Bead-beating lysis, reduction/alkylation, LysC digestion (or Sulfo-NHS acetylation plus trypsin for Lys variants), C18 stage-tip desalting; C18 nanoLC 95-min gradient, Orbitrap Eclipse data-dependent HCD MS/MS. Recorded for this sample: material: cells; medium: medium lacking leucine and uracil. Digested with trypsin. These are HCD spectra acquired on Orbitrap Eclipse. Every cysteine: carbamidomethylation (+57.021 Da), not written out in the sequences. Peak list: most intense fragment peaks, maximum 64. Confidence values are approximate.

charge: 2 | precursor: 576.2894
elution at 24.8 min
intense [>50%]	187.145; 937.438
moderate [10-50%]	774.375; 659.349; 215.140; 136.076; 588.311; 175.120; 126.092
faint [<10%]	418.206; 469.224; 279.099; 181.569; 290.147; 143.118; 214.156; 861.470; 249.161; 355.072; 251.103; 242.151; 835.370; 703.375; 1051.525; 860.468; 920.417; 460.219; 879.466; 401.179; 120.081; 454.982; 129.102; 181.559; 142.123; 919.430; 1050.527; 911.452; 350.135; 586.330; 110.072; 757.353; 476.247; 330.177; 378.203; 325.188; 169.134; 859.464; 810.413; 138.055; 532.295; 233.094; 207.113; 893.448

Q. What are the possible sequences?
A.
  TLYDAK[Acetyl]QDR [0.99]

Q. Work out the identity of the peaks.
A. 175.120 [y1], 290.147 [y2], 418.206 [y3], 588.311 [y4], 659.349 [y5], 330.177 [y5++], 774.375 [y6], 937.438 [y7], 469.224 [y7++], 1050.527 [y8], 215.140 [b2], 378.203 [b3], 401.179 [y3-NH3], 757.353 [y6-NH3], 919.430 [y7-H2O], 920.417 [y7-NH3], 460.219 [y7-H2O++], 187.145 [a2], 214.156 [int. AK[Acetyl]-CO], 242.151 [int. AK[Acetyl]], 251.103 [int. YD-CO], 279.099 [int. YD], 350.135 [int. YDA], 126.092 [immonium K(ac)-NH3], 136.076 [immonium Y], 143.118 [immonium K(ac)]

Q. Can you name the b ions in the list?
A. b2 and b3.

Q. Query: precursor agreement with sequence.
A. Calculation gives m/z 576.2882, hence an error of +2.1 ppm.